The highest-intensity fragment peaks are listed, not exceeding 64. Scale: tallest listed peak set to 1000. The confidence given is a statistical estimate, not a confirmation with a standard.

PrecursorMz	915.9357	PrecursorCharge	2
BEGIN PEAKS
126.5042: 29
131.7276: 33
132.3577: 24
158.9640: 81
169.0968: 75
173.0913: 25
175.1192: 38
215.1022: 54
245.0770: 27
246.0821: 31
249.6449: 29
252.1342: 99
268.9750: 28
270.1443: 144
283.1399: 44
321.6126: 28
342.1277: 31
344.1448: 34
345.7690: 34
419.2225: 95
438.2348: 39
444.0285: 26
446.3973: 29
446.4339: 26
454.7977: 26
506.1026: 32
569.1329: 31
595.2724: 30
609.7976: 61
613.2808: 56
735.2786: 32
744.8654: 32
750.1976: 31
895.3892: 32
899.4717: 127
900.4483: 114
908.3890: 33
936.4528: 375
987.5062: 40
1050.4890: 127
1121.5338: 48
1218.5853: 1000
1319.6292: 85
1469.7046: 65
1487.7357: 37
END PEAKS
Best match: VDEPATPANPFSNTNTR
Estimated confidence: 99%
PTMs: none; Formula: C77H119N23O29; Bonds covered: 8 of 16; From protein: Putative Surface associated S-layer protein (NCAV_0187, A0A2K5AP30); Residues: 122-138; Organism: Candidatus Nitrosocaldus; Measured neutral mass: 1829.857 Da; Termini: one end was not made by the enzyme; Residues the ladder does not order: V1-D2, P4-A5, P10-T16
Assignments:
* 1218.5853 = y11
* 936.4528 = y8
* 270.1443 = int(PAT)
* 1050.4890 = y9
* 252.1342 = int(PAT-H2O)
* 1319.6292 = y12
* 169.0968 = int(PA)
* 1469.7046 = y14-H2O
* 609.7976 = y11++
* 613.2808 = b6
* 215.1022 = b2
* 1121.5338 = y10
* 283.1399 = int(PAN)
* 438.2348 = int(PATPA)
* 175.1192 = y1
* 1487.7357 = y14
* 344.1448 = b3
* 342.1277 = int(DEP)
* 595.2724 = b6-H2O
* 245.0770 = int(DE)
* 173.0913 = int(AT)

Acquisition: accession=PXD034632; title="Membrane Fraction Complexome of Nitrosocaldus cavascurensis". Biological source: Candidatus Nitrosocaldus cavascurensis. Sample conditions: material: cell membrane fraction; medium: freshwater medium with 1 mM ammonium chloride and 1 mM pyruvate; setting: bioreactor batch culture at 68 °C, pH 7.0; extract: n-dodecyl-beta-D-maltoside solubilized membrane proteins, blue-native PAGE gel bands. The enzyme used for digestion was trypsin. Data were collected on Q Exactive HF. Note that fragments of known charge are reported as if singly charged.